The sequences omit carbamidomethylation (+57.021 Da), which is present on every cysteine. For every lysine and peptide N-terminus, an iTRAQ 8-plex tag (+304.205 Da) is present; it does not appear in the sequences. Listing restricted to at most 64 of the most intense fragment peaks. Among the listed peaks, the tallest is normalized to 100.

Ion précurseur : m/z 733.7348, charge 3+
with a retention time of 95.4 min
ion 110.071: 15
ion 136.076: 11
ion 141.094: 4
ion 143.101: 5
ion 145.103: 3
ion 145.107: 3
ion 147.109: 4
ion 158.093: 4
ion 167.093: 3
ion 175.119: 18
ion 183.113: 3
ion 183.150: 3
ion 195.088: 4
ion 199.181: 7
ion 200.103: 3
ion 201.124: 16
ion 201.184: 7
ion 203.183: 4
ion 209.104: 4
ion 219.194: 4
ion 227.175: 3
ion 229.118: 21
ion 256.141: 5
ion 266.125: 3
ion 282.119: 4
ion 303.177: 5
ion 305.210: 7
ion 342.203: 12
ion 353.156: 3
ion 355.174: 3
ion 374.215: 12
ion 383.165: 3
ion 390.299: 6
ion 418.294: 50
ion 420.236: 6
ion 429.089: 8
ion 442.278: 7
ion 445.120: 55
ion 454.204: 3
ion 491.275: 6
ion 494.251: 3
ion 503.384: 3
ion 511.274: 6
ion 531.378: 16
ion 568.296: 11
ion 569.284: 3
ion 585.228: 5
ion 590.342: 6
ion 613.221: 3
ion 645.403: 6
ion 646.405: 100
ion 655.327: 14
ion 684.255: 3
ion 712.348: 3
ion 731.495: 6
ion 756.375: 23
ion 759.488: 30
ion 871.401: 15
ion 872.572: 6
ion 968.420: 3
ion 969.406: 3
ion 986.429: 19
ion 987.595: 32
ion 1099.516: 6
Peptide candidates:
1) LLDLLDLLDDTSGHAQR, probability 0.99
Mods: only the fixed ones | Calculated monoisotopic mass: 2198.1850 Da | Precursor mass error: -1.1 ppm | Intensity explained: 76% | Cleavages seen: 16 of 16 | Neutral mass: 2198.183 Da | Order not fixed by the main ion series: none
Marked peaks: 110.071 [imm. H], 158.093 [y1-NH3], 167.093 [GH-CO internal], 175.119 [y1], 195.088 [GH internal], 199.181 [LL-CO internal], 200.103 [AQ internal], 201.124 [LD-CO internal], 209.104 [HA internal], 227.175 [LL internal], 229.118 [LD internal], 256.141 [y4²⁺], 266.125 [GHA internal], 282.119 [SGH internal], 303.177 [y2], 305.210 [tag ion], 342.203 [LDL internal], 353.156 [SGHA internal], 374.215 [y3], 383.165 [TSGH internal], 390.299 [a1], 418.294 [b1], 494.251 [y4-NH3], 503.384 [a2], 511.274 [y4], 531.378 [b2], 568.296 [y5], 646.405 [b3], 655.327 [y6], 712.348 [y13-NH3²⁺], 731.495 [a4], 756.375 [y7], 759.488 [b4], 871.401 [y8], 872.572 [b5], 968.420 [y9-H2O], 969.406 [y9-NH3], 986.429 [y9], 987.595 [b6], 1099.516 [y10]

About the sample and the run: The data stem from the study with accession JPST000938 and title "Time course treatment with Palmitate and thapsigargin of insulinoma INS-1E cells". The sample analysed here came from Rattus rattus. Recorded for this sample: material: INS-1E insulinoma cells; strain: INS-1E. Digestion protease: trypsin. Peptides were fragmented with HCD and the spectra were recorded on LTQ Orbitrap Velos.